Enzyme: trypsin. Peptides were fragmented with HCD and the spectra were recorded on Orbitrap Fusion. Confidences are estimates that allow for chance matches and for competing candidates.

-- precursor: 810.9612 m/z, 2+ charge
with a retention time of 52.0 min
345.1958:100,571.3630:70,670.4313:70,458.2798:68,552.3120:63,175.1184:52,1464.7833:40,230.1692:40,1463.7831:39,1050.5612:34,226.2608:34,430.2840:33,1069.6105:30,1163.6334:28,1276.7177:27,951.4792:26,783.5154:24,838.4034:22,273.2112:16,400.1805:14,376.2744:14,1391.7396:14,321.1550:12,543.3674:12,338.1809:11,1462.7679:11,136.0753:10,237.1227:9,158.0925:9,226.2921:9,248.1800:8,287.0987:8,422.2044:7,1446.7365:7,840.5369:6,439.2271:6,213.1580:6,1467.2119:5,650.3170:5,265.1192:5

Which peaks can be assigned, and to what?
y1: 175.1184
y2: 338.1809
y3: 439.2271
y4: 552.3120
y7: 838.4034
y8: 951.4792
y9: 1050.5612
y10: 1163.6334
y11: 1276.7177
b1: 345.1958
b2: 458.2798
b3: 571.3630
b4: 670.4313
b5: 783.5154
b6: 840.5369
b8: 1069.6105
y1-NH3: 158.0925
y2-NH3: 321.1550
y3-NH3: 422.2044
y5-NH3: 650.3170
a2: 430.2840
a3: 543.3674
internal-IV: 213.1580
internal-TY-CO: 237.1227
internal-TY: 265.1192
internal-GND: 287.0987
internal-IGND: 400.1805
imm. Y: 136.0753
intact tag: 230.1692

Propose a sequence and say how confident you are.
[TMT6plex]-DIIVIGNDITYR
Probability correct: 0.99